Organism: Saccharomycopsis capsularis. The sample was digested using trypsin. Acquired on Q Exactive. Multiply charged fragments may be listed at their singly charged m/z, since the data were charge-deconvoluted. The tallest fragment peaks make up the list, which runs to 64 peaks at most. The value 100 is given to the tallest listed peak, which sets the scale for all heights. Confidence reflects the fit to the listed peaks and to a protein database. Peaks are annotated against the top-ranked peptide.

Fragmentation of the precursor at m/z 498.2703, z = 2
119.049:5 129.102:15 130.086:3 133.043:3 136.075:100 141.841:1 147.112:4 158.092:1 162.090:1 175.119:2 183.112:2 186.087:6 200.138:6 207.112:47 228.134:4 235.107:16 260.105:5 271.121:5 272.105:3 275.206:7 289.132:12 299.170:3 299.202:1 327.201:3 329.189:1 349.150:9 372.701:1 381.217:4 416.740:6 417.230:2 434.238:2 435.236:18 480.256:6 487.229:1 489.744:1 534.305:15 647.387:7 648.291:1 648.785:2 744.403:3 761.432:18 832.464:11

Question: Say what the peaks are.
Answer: 147.112 is y1; 275.206 is y2; 435.236 is y3; 534.305 is y4; 647.387 is y5; 761.432 is y6; 381.217 is y6^2; 832.464 is y7; 416.740 is y7^2; 235.107 is b2; 349.150 is b3; 129.102 is y1-H2O; 130.086 is y1-NH3; 744.403 is y6-NH3; 372.701 is y6-NH3^2; 207.112 is a2; 158.092 is AN-CO internal; 186.087 is AN internal; 200.138 is NL-CO internal; 228.134 is NL internal; 260.105 is VC[Carbamidomethyl] internal; 289.132 is C[Carbamidomethyl]K internal; 299.170 is ANL internal; 327.201 is NLV internal; 487.229 is NLVC[Carbamidomethyl] internal; 133.043 is imm C(cam); 136.075 is imm Y

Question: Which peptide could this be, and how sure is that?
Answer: YANLVC[Carbamidomethyl]KK
P(correct): 0.99
Other candidates: none